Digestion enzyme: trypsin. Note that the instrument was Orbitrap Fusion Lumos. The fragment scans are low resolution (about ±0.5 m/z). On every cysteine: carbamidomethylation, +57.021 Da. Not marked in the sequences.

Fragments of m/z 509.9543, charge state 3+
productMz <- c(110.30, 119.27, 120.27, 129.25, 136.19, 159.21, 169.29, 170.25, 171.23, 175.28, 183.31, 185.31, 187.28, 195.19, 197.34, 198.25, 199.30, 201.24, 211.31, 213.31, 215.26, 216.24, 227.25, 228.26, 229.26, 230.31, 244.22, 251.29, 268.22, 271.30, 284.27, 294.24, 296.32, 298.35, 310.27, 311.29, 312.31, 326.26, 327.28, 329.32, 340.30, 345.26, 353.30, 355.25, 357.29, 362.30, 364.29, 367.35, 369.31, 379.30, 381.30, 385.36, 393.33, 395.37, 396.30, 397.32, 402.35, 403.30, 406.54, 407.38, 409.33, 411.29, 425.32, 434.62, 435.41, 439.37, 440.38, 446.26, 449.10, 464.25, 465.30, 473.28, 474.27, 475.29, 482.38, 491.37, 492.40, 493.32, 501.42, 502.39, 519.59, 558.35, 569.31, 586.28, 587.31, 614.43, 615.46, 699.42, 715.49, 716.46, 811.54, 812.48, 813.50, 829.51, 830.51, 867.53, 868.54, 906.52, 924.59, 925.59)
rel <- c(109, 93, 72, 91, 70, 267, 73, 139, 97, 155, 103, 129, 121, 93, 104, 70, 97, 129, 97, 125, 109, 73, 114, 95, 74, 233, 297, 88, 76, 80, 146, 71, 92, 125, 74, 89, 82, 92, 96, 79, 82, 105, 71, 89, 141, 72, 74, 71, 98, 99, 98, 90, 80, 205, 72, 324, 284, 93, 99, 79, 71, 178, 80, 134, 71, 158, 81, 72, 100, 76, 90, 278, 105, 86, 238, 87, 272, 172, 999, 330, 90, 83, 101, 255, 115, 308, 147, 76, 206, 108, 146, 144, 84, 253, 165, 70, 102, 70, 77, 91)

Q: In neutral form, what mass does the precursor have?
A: By the relation M = (m/z − 1.00728) × 3, M is 1526.841 Da.

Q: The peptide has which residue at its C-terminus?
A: Arginine (R).

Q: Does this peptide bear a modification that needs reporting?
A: Modifications to report: none.

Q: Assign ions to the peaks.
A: 175.28 y1+ | 271.30 y2-NH3+ | 345.26 b3+ | 402.35 y3+ | 403.30 y3+ 13C | 473.28 b4+ | 474.27 b4+ 13C | 501.42 y4+ | 502.39 y4+ 13C | 569.31 b5-NH3+ | 586.28 b5+ | 587.31 b5+ 13C | 614.43 y5+ | 615.46 y5+ 13C | 699.42 b6+ | 715.49 y6+ | 716.46 y6+ 13C | 829.51 y7+ | 830.51 y7+ 13C | 924.59 y8-H2O+

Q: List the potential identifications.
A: TQDQILNTLVNLR 0.99